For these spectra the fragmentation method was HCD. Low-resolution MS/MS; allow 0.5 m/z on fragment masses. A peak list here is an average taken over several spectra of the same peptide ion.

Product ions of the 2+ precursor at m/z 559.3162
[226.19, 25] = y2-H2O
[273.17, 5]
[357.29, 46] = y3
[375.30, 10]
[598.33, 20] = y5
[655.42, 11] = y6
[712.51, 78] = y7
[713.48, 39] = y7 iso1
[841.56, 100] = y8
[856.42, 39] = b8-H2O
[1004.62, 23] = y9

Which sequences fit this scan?
LYEGGIQLPK
Reliability: 0.99

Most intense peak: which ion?
At m/z 841.56 the ion is y8, which denotes the last 8 residues (EGGIQLPK), charge 1+.